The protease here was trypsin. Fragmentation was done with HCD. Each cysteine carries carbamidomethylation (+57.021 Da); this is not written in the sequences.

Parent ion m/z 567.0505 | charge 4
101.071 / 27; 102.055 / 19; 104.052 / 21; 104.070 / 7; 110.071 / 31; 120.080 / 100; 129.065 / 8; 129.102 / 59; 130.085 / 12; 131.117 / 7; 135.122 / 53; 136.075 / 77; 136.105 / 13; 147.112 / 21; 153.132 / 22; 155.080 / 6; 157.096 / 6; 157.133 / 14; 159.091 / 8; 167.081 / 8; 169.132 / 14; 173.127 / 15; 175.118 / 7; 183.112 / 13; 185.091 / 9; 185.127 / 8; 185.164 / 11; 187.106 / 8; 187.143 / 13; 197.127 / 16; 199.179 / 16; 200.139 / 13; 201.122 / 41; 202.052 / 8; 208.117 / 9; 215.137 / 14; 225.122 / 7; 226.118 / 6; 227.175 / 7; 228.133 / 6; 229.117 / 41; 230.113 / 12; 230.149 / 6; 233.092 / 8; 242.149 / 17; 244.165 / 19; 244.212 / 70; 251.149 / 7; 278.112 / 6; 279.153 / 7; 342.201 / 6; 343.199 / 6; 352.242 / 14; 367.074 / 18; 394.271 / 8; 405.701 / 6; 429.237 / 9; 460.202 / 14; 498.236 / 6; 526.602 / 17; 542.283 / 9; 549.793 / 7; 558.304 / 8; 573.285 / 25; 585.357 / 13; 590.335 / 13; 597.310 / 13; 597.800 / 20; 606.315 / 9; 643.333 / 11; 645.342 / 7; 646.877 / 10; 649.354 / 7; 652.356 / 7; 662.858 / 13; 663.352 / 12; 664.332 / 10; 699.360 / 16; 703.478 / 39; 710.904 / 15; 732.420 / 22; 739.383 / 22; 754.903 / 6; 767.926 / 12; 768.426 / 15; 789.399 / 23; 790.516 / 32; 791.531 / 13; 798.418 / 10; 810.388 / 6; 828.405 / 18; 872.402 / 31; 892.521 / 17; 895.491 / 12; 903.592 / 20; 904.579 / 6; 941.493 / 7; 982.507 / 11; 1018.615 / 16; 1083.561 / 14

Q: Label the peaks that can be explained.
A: 101.071 = immonium Q, 102.055 = immonium E, 120.080 = immonium F, 129.102 = y1-H2O, 130.085 = y1-NH3, 147.112 = y1, 230.149 = a2, 343.199 = internal LQT, 405.701 = b8-H2O(2+), 460.202 = b4, 542.283 = y10(2+), 573.285 = b5, 597.310 = y11-H2O(2+), 597.800 = y11-NH3(2+), 606.315 = y11(2+), 652.356 = y5, 662.858 = y12(2+), 739.383 = y6, 754.903 = b15-H2O(2+), 798.418 = b16-H2O(2+), 810.388 = b8-H2O, 828.405 = b8, 895.491 = y8, 941.493 = b9, 982.507 = y9, 1083.561 = y10

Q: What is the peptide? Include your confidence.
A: KESDLPSAILQTSGVSEFTKK (0.99)

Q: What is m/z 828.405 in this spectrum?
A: Assignment for m/z 828.405: b8, i.e. the first 8 residues (KESDLPSA), charge 1+.

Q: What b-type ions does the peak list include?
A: b4, b5, b8 and b9.

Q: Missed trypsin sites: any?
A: missed=2; after K1 and K20.